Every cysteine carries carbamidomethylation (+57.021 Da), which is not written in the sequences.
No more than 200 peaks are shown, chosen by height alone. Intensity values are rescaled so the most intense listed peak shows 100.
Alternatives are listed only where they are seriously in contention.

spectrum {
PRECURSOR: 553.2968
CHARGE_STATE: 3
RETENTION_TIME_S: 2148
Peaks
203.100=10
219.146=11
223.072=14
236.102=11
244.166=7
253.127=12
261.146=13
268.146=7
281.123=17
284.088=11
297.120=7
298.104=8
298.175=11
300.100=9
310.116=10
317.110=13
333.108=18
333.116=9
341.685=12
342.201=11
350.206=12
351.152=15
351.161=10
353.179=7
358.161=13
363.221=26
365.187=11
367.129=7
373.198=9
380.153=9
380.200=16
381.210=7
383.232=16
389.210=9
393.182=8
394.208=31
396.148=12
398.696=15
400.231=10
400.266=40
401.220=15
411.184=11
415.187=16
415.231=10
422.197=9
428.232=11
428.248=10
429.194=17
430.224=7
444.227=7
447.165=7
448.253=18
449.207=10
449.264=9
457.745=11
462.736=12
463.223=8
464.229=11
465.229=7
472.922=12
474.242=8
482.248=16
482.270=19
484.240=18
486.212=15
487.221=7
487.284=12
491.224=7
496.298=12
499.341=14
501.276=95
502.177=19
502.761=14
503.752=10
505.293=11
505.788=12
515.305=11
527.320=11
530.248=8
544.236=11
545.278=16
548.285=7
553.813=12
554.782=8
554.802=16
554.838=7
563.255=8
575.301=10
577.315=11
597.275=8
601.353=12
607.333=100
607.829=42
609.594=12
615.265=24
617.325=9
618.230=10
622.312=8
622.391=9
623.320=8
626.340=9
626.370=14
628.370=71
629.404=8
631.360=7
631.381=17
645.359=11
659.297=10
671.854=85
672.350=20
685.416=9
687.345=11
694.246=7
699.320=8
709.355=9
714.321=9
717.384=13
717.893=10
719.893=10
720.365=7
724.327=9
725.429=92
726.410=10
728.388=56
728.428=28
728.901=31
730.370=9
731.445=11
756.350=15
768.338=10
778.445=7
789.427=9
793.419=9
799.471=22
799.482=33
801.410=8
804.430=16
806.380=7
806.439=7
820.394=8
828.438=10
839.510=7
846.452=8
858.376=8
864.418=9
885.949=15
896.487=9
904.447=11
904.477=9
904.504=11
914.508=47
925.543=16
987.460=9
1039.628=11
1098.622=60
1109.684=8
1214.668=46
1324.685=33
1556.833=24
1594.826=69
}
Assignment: TTIEDALDAVKPTQR (99%)
PTMs: none
Formula: C70H120N20O26
Calculated monoisotopic mass: 1656.8683 Da
Mass error: +0.2 ppm
Matched intensity: 26%
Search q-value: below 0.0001
Protein match: UPF0102 protein CCNA_00142 (CCNA_00142, B8GXN3)
Position in protein: 66-80
Stretches of unproven order: A6-L7, V10-K11, P12-R15
Peak annotations: 203.10 is b2, 298.18 is b3-H2O, 358.16 is internal IED, 501.28 is y4, 505.29 is y9-H2O^2, 505.79 is y9-NH3^2, 607.33 is y11^2, 671.85 is y12^2, 672.35 is y12^2 M+1, 719.89 is y13-NH3^2, 728.39 is y13^2, 728.43 is y6, 799.48 is y7, 896.49 is y8-H2O, 914.51 is y8, 1098.62 is y10, 1324.69 is y12-H2O, 1556.83 is y14

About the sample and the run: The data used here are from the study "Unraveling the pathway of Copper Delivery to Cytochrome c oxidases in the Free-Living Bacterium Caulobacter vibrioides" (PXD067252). Species sampled: Caulobacter vibrioides NA1000. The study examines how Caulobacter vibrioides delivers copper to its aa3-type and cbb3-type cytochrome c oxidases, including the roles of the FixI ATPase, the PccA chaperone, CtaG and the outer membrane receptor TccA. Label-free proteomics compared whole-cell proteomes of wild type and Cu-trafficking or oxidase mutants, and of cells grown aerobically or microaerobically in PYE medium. Proteolysis: trypsin. MS/MS acquired on timsTOF Pro.